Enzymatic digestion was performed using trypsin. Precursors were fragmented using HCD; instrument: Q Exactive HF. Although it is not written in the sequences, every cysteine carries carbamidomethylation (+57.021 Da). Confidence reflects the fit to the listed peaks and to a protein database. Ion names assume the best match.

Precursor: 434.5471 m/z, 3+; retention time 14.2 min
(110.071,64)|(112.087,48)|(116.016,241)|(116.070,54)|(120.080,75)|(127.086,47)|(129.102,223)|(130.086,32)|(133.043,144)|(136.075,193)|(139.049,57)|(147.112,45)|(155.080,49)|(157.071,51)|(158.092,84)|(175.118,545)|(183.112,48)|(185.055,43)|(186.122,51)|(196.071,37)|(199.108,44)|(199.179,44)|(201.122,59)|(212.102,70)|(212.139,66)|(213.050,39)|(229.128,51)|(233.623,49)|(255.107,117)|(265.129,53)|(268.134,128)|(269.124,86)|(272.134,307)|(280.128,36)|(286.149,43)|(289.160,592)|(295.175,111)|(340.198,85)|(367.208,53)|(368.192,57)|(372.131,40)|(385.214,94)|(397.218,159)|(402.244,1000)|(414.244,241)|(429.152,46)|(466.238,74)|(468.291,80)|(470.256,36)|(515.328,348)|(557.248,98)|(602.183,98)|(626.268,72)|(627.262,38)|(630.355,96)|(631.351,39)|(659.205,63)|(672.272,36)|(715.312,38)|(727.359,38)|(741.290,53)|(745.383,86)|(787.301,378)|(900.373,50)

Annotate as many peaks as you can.
y(1) 175.118
y(2) 289.160
y(3) 402.244
y(4) 515.328
y(5) 630.355
y(6) 745.383
b(2) 186.122
b(4) 340.198
b(5) 397.218
b(6) 557.248
b(7) 672.272
b(8) 787.301
y(1)-NH3 158.092
y(2)-NH3 272.134
y(3)-NH3 385.214
int. GP-CO 127.086
int. GP 155.080
int. GPG 212.102
int. GPGG 269.124
int. PGGC 372.131
int. PGGCS[+27.9949]D 602.183
immonium R-NH3 112.087
immonium C(cam) 133.043

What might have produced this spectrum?
KGPGGCS[+27.9949]DLLNR, highly likely

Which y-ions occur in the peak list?
y1, y2, y3, y4, y5 and y6.

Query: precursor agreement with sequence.
Calculation gives m/z 434.5471, hence an error of +0.1 ppm.

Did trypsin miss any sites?
Yes, 1; the enzyme did not cut after K1.

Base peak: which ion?
The m/z 402.244 peak is y(3), meaning the last 3 residues (LNR), charge 1+.